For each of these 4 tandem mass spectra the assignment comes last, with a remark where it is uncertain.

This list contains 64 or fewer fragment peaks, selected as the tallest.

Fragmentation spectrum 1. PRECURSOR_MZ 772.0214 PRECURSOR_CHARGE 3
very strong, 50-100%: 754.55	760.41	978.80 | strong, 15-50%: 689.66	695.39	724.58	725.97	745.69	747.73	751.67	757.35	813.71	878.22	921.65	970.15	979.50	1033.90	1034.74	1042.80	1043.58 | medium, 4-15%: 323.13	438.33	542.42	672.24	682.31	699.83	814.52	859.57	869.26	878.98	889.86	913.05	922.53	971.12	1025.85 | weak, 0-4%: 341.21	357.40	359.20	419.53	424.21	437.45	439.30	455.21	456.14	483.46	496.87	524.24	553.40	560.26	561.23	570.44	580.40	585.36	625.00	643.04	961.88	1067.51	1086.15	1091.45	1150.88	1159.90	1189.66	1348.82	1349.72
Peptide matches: {"(+42.01)-TSQNSELNNM(+15.99)QDLVEDYKK": "85%", "something unlisted": "15%"}
Explained intensity: 42%
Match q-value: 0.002
Protein's organism: Homo sapiens
Order not shown by the fragments: M10-V14, Y17-K19
Peaks accounted for: 341.21 -> b3-18 | 359.20 -> b3 | 438.33 -> y3 | 455.21 -> b4-18 | 553.40 -> y4 | 560.26 -> b5 | 643.04 -> y10^2 | 672.24 -> b6-17 | 682.31 -> y5 | 695.39 -> y17^3 | 699.83 -> y11^2 | 724.58 -> y18^3 | 757.35 -> y12^2 | 813.71 -> y13^2 | 878.22 -> y14^2 | 921.65 -> y15^2 | 978.80 -> y16^2 | 1033.90 -> y17-18^2 or y17-17^2 | 1042.80 -> y17^2 | 1086.15 -> y18^2

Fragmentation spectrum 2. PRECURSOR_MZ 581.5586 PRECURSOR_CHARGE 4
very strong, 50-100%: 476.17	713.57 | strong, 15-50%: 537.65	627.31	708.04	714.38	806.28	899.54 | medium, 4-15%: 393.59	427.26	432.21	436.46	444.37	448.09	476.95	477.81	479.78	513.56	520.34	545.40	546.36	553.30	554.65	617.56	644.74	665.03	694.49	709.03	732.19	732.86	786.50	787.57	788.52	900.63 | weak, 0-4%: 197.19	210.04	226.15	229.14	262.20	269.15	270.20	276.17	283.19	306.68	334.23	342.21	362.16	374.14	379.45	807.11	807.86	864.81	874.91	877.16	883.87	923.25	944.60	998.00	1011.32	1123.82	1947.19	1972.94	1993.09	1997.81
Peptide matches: {"KISDMHPVEIVDAVDKLQER isolated at M+1": "99%"}
Explained intensity: 23%
Order not shown by the fragments: I2-D4, P7-V8, E9-D12, A13-K16, Q18-R20
Peaks accounted for: 427.26 -> b4-17 | 432.21 -> y3 | 479.78 -> y8^2 | 537.65 -> y14^3 or y9^2 | 545.40 -> y4 | 627.31 -> y16^3 | 694.49 -> y18^3 or b6-18 | 708.04 -> y12^2 | 732.19 -> y19^3 | 806.28 -> y14^2 | 874.91 -> y15^2

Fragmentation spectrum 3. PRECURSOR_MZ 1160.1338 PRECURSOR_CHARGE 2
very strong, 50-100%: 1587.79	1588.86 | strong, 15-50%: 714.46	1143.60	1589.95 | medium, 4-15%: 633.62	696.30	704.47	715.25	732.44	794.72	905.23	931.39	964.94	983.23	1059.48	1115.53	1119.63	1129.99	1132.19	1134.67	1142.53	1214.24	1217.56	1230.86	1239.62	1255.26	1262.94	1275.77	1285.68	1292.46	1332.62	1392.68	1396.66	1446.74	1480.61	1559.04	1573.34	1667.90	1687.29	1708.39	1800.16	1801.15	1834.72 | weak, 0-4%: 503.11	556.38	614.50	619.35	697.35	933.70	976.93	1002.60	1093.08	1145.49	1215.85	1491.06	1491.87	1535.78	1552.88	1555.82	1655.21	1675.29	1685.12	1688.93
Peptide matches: {"GTTLFLVPPSDFLTDVLQVTR": "75%", "something unlisted": "25%"}
Peaks accounted for: 704.47 -> a7 | 714.46 -> b7-18 | 732.44 -> b7 | 794.72 -> y14^2 | 931.39 -> y8 | 1275.77 -> b12 | 1587.79 -> y14 | 1588.86 -> y14 13C

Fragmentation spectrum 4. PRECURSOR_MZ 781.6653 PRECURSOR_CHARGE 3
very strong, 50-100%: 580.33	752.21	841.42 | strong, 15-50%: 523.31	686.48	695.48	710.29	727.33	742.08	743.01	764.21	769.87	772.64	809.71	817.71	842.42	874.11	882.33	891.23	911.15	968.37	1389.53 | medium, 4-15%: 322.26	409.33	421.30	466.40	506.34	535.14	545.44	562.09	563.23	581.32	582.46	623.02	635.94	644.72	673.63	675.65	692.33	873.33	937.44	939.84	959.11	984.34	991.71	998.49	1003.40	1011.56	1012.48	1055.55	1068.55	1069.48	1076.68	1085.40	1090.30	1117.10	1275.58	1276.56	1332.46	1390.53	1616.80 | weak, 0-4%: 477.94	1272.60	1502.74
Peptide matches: unidentified

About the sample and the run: Species sampled: Arabidopsis thaliana. The digesting enzyme was trypsin. Mass spectrometer: LTQ Orbitrap Velos. Fragment masses are of low resolution, good to about 0.5 m/z.